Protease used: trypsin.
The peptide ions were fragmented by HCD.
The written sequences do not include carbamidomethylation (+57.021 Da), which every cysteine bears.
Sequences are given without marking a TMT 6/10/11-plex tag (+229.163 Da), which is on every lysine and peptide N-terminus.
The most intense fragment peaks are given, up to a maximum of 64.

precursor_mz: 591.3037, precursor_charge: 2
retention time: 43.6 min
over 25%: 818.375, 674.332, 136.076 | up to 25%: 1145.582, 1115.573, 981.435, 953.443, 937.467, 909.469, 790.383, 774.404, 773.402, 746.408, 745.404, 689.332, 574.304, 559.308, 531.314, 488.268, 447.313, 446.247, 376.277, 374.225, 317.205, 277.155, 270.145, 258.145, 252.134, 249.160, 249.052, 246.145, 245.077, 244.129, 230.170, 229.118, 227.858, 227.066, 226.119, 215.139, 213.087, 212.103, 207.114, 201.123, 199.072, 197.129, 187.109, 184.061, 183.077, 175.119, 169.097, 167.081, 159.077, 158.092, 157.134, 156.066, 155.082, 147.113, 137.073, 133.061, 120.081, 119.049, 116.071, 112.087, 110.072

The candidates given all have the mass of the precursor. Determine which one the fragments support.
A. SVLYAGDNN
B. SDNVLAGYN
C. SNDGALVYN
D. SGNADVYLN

D, i.e. SGNADVYLN. Matched ions (b and y): 2 for A, 2 for B, 3 for C and 8 for D.

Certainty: 0.99
Marked peaks:
y1	133.061
imm Y	136.076
y2-NH3	229.118
tag ion	230.170
y2	246.145
internal YL-CO	249.160
internal YL	277.155
b1	317.205
b2	374.225
b3	488.268
a4	531.314
b4	559.308
b5	674.332
a6	745.404
b6	773.402
y7-H2O	790.383